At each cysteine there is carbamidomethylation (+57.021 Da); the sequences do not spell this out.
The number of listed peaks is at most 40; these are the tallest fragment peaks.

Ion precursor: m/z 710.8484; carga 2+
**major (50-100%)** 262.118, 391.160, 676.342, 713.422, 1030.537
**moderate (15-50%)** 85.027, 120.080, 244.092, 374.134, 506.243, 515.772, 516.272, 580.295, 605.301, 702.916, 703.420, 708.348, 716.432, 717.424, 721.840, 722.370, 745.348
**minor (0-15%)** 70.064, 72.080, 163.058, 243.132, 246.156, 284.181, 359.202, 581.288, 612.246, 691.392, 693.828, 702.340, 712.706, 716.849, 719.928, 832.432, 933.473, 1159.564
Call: FNEPTGVAVMEAR, probability 0.99
Elemental formula: C61H97N17O20S
Monoisotopic mass: 1419.6816 Da
Precursor error: +0.4 ppm
Intensity explained: 62%
Backbone bonds with an ion: 8 of 12
Cleavage: one end was not made by the enzyme
Order not fixed by the main ion series: F1-N2, G6-V7, M10-E11, A12-R13
Annotated peaks: 246.156 y2, 506.243 y4, 605.301 y5, 676.342 y6, 832.432 y8, 933.473 y9, 1030.537 y10, 515.772 y10^2+, 1159.564 y11, 580.295 y11^2+, 262.118 b2, 391.160 b3, 745.348 b7, 374.134 b3-NH3, 702.340 p-NH3^2+, 244.092 internal NE, 70.064 imm(P), 72.080 imm(V), 120.080 imm(F), 516.272 y10^2+ isotope

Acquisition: Protein digestion was performed with trypsin. Method used for fragmentation: CID.